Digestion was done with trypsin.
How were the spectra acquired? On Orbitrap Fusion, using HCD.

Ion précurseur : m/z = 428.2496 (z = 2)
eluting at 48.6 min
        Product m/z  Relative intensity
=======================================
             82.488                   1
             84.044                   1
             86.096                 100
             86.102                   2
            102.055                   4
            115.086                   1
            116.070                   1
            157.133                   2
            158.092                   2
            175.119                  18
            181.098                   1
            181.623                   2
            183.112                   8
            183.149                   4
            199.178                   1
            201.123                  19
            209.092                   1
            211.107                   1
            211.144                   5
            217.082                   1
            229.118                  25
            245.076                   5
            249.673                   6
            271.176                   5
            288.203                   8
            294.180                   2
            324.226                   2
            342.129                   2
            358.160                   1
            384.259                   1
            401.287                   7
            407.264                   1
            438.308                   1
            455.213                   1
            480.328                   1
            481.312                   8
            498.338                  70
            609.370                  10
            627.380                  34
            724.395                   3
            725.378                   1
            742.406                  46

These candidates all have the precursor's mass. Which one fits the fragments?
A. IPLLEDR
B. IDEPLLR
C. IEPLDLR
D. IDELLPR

It is B, IDEPLLR. Series b and y, matched ions: 4 for A, 10 for B, 3 for C and 7 for D.

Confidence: 0.99
Ion assignments: Imm-E-H2O at 84.044, Imm-L/I at 86.096, Imm-E at 102.055, y1-NH3 at 158.092, y1 at 175.119, PL-CO internal at 183.149, a2 at 201.123, b2-H2O at 211.107, PL internal at 211.144, DE-CO internal at 217.082, b2 at 229.118, DE internal at 245.076, y4^2+ at 249.673, y2-NH3 at 271.176, y2 at 288.203, PLL internal at 324.226, DEP internal at 342.129, b3 at 358.160, y3-NH3 at 384.259, y3 at 401.287, b4 at 455.213, y4-H2O at 480.328, y4-NH3 at 481.312, y4 at 498.338, y5-H2O at 609.370, y5 at 627.380, y6-H2O at 724.395, y6-NH3 at 725.378, y6 at 742.406